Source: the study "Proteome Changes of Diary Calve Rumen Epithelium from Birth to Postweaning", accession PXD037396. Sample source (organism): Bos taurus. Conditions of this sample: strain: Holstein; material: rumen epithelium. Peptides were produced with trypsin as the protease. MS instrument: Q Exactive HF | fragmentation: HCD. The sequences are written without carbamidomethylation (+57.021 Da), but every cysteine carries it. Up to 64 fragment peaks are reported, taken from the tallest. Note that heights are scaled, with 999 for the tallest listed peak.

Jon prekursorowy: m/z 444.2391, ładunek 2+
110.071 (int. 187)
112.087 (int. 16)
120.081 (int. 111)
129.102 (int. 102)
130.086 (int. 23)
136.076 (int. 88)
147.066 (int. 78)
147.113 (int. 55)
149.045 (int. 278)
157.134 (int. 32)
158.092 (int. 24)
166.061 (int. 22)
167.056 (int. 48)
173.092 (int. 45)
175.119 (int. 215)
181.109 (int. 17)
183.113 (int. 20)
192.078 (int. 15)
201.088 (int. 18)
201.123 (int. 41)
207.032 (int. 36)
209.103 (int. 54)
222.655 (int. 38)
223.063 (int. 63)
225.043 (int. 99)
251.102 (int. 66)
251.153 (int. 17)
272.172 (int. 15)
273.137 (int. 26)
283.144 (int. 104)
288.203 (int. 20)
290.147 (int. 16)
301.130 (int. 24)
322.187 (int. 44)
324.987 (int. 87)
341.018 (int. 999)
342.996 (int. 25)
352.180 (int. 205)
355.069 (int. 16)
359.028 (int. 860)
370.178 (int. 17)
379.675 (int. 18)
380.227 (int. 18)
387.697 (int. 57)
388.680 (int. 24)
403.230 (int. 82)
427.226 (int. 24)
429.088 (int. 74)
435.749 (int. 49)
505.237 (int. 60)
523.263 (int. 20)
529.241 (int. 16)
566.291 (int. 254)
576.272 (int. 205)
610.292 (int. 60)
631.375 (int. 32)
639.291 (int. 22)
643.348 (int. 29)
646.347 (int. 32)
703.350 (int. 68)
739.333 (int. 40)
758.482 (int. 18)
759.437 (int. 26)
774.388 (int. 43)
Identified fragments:
y4: 566.291
y1: 175.119
y5²⁺: 352.180
H immonium: 110.071
Y immonium: 136.076
y3: 403.230
y5: 703.350
y6²⁺: 387.697
b3: 322.187
y6: 774.388
a2: 157.134
y1-NH3: 158.092
R-NH3 immonium: 112.087
int. HYID: 529.241
y2: 290.147
Candidates, best first:
1) LAHYIDR	95%
2) IAHYLDR	5%
Monoisotopic mass: 886.4661 Da
Error: -2.8 ppm
Backbone bonds with an ion: 6 of 6
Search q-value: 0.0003